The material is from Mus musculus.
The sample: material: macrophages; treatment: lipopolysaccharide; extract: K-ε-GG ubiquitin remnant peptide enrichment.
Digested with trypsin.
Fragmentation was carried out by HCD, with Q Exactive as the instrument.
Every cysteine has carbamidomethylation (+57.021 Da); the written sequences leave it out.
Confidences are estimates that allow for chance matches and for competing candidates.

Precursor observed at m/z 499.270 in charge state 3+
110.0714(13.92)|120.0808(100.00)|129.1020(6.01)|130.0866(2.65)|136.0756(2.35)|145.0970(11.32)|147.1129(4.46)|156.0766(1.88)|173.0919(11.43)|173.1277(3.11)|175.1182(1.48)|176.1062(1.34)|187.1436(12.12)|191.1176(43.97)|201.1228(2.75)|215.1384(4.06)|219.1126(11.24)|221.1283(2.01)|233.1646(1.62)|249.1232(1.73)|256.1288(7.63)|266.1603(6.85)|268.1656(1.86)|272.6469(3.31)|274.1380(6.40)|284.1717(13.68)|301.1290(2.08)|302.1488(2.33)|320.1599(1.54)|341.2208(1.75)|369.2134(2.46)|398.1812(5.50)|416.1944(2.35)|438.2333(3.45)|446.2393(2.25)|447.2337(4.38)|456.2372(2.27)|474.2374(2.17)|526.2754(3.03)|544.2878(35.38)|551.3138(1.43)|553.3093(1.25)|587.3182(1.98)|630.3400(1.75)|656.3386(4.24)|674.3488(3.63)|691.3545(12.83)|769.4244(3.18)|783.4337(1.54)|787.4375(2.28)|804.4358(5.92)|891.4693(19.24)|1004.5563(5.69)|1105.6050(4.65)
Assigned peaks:
110.07 imm(H)
120.08 imm(F)
129.10 y1-18
130.09 y1-17
136.08 imm(Y)
145.10 internal-TA-28
147.11 y1
173.09 internal-TA
173.13 internal-LS-28
187.14 internal-TL-28
191.12 a2
201.12 internal-LS
215.14 internal-TL
219.11 b2
221.13 internal-FT-28
249.12 internal-FT
256.13 internal-TAT-18
266.16 y2-18
272.65 y4(2+)
274.14 internal-TAT
284.17 y2
301.13 internal-YH
302.15 b3-18
320.16 b3
398.18 internal-PYH
446.24 y7(2+)
447.23 y3
474.24 b5-18
526.28 y4-18
544.29 y4
553.31 y9(2+)
587.32 b6-18
630.34 y11-18(2+)
674.35 b7-18
691.35 y5
787.44 b8-18
804.44 y6
891.47 y7
1004.56 y8
1105.61 y9
Proposed sequence: AFTATLSLFPYHK (99%)
Modifications: none
Formula: C73H106N16O18
Intensity explained: 93%
Cleavages seen: 11 of 12
Source protein: Nardilysin (Nrdc, Q8BHG1)
Residues: 1146-1158
Protein's organism: Mus musculus
Neutral mass: 1494.788 Da